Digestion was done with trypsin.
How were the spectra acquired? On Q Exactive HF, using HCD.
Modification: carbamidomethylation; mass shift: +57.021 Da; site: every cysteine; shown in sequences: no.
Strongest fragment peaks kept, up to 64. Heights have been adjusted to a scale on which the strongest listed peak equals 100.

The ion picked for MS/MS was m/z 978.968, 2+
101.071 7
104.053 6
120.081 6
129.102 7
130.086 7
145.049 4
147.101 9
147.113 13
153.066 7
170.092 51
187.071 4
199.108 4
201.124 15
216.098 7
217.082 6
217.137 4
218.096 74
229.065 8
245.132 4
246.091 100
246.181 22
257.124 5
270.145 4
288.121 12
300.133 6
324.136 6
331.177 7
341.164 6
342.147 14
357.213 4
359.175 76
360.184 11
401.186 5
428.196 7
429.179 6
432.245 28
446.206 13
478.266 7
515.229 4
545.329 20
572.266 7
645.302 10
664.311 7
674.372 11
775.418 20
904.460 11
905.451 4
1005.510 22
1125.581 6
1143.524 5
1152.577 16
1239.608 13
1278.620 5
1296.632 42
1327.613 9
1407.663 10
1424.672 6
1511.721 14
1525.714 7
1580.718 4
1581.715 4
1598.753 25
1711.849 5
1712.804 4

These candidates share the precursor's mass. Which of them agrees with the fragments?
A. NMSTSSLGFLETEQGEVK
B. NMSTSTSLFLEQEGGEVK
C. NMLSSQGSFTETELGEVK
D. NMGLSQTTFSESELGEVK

Chosen: C (NMLSSQGSFTETELGEVK). b and y ions with a match: 6 for A, 6 for B, 17 for C and 8 for D.

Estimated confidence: very high, 99%
Marked peaks: {"immonium Q": 101.071, "immonium M": 104.053, "immonium F": 120.081, "y1-18": 129.102, "y1-17": 130.086, "y1": 147.113, "internal GE": 187.071, "internal LS": 201.124, "internal SQ": 216.098, "internal ML-28": 217.137, "a2": 218.096, "b2-17": 229.065, "internal ML": 245.132, "b2": 246.091, "y2": 246.181, "a3": 331.177, "b3-18": 341.164, "b3-17": 342.147, "y3-18": 357.213, "b3": 359.175, "b4-18": 428.196, "b4-17": 429.179, "y4": 432.245, "b4": 446.206, "b5-18": 515.229, "y5": 545.329, "y6": 674.372, "y7": 775.418, "y8": 904.460, "y9": 1005.510, "y10": 1152.577, "y11": 1239.608, "y12-18": 1278.620, "y12": 1296.632, "y13-17": 1407.663, "y14": 1511.721, "y15-17": 1581.715, "y15": 1598.753, "y16": 1711.849}